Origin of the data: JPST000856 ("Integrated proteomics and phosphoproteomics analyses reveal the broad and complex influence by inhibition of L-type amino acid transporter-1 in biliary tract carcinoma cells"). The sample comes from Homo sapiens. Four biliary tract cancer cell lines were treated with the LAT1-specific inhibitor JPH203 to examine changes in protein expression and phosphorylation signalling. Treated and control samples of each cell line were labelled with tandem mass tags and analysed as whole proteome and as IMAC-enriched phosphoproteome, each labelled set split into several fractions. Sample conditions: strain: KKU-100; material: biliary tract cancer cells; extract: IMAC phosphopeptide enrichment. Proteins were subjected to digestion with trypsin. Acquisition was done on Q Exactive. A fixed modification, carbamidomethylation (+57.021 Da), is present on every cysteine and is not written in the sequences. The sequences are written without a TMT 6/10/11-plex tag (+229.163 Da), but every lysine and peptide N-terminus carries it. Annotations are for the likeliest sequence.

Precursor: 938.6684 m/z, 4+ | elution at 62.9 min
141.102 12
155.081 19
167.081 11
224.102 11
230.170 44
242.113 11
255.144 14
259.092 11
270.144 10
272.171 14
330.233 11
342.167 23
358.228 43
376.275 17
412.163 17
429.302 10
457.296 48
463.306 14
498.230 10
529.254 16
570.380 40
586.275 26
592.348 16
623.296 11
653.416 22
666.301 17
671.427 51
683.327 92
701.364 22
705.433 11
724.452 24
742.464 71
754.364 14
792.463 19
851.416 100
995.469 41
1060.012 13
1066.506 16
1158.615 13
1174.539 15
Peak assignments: 155.08 int PG, 224.10 int GSP-18, 230.17 cleaved tag, 242.11 int GSP, 255.14 y2-17, 259.09 int EE, 270.14 int TAP, 272.17 y2, 330.23 a1, 342.17 y6^2, 358.23 b1, 412.16 int PGPC, 429.30 a2, 457.30 b2, 529.25 y4, 570.38 b3, 586.28 y5, 653.42 b4-18, 666.30 y6-17, 671.43 b4, 683.33 y6, 724.45 b5-18, 742.46 b5, 754.36 y7, 851.42 y8, 995.47 y10, 1066.51 y11
Top candidate: QVLTAPGS[Phospho]AGQPRS[Phospho]EDEDSLEEAGSPAPGPCPR (35%); else QVLTAPGS[Phospho]AGQPRSEDEDS[Phospho]LEEAGSPAPGPCPR (35%); else QVLTAPGSAGQPRS[Phospho]EDEDS[Phospho]LEEAGSPAPGPCPR (15%)
The fragments leave the site open.
Taxon: Homo sapiens | Observed mass: 3750.644 Da